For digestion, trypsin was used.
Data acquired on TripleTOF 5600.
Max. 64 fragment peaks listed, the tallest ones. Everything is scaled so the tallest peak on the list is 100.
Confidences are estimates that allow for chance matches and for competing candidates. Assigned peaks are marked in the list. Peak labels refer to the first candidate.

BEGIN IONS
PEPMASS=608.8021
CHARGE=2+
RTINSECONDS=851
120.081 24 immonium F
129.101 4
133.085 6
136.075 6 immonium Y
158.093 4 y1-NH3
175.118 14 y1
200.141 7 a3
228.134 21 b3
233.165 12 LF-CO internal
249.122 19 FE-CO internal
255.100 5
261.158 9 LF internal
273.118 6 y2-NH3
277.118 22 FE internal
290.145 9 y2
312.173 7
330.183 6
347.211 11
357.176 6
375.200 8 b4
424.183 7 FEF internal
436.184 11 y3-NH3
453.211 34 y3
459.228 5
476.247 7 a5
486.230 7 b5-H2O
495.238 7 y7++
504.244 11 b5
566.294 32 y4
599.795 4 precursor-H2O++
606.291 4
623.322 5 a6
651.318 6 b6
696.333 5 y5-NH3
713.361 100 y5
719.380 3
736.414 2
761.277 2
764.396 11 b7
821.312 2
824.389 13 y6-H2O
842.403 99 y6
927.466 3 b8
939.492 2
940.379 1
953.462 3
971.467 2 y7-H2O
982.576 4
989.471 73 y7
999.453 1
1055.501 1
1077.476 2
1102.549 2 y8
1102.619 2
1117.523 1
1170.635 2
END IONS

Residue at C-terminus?
R = arginine.

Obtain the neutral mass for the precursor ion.
Neutral mass = 2 × (m/z − 1.00728) = 1215.590 Da.

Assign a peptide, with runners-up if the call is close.
1) GGLFEFLYDR, very high

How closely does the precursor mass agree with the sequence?
Expected m/z 608.8035; deviation -2.3 ppm.

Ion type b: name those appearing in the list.
b3, b4, b5, b6, b7 and b8.

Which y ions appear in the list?
y1, y2, y3, y4, y5, y6, y7 and y8.